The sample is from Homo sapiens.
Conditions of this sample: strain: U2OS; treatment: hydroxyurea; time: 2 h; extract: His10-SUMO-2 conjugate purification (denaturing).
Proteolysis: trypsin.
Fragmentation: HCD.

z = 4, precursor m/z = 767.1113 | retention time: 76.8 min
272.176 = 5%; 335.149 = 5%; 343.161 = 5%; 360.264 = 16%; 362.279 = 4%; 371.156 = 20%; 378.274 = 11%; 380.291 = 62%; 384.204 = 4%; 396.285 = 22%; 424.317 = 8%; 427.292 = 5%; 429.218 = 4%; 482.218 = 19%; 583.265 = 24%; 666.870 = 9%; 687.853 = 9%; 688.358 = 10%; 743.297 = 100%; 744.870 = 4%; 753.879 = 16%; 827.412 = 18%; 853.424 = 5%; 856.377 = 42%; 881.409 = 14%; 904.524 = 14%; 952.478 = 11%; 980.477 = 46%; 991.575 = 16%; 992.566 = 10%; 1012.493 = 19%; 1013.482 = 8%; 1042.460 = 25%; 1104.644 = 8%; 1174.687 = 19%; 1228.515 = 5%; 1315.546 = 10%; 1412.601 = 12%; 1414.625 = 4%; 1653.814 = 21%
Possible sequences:
- VFHLSC(+57.02)HVPTLTNFPSGEWIC(+57.02)TFC(+57.02)R (confidence 99%)
Mods: carbamidomethylation on C6, carbamidomethylation on C21 and carbamidomethylation on C24 | Molecular formula: C138H201N37O37S3 | Calculated monoisotopic mass: 3064.4146 Da | Precursor error: +0.5 ppm | Intensity explained: 65% | Backbone bonds with an ion: 13 of 24 | Protein's organism: Homo sapiens | Order not shown by the fragments: V1-H3, L4-H7, P9-N13, G17-E18, C24-R25
Assigned peaks:
335.149: y2
371.156: int(PSGE)
384.204: b3
482.218: y3
583.265: y4
687.853: b12-H2O++
688.358: b12-H2O++ M+1
743.297: y5
744.870: b13-H2O++
753.879: b13++
827.412: b14++
856.377: y6
881.409: b7
952.478: a8
980.477: b8
1012.493: b18++
1042.460: y7
1228.515: y9
1315.546: y10
1412.601: y11
1653.814: b14